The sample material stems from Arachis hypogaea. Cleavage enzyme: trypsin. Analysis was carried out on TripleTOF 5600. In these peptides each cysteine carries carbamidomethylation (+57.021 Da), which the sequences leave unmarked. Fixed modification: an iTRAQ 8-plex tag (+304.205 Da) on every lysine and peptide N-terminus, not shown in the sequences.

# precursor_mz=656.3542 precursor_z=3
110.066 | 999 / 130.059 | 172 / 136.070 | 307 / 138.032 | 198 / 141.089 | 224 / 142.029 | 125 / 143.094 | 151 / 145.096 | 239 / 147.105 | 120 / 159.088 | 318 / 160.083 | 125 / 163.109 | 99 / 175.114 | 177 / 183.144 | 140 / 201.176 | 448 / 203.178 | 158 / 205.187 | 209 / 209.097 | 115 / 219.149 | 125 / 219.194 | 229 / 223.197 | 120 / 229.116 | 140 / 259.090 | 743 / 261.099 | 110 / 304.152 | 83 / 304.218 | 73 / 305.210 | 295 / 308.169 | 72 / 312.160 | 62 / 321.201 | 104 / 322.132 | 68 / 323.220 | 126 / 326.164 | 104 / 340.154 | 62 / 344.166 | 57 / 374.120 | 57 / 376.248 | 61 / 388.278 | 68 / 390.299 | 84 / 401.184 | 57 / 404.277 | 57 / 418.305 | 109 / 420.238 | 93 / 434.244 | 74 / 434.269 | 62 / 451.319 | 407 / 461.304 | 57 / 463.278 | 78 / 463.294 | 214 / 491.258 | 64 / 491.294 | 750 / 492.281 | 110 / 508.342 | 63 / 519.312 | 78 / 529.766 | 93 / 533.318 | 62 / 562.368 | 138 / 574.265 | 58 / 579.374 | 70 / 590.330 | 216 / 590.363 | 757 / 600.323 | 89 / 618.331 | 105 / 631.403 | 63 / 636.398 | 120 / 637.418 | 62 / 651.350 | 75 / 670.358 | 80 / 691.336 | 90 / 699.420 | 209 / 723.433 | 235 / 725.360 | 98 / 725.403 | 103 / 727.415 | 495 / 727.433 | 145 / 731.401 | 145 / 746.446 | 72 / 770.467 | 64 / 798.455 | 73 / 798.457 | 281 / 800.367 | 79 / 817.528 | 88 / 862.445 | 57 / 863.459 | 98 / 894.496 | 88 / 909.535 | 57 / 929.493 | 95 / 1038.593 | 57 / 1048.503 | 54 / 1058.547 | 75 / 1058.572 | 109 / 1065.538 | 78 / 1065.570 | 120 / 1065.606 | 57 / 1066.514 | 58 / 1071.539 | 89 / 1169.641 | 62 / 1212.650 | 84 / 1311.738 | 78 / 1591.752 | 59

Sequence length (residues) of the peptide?
The peptide is 11 residues long.

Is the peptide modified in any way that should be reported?
Modifications to report: none.

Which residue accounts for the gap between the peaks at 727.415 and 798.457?
They sit 71.042 apart, and that matches alanine (A) (residue mass 71.037).

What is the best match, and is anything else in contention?
WVHAMEWSGQK
Match confidence: 99%

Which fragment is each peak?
{"intact tag": 305.21, "y1+": 451.32, "a1+": 463.29, "b1+": 491.29, "b6++": 529.77, "a2+": 562.37, "y2+": 579.37, "b2+": 590.36, "y3+": 636.40, "a3+": 699.42, "y4+": 723.43, "b3+": 727.42, "a4+": 770.47, "b4+": 798.46, "b5+": 929.49, "b6+": 1058.55}

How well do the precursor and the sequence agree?
The theoretical m/z is 656.3521, which gives an error of +3.2 ppm.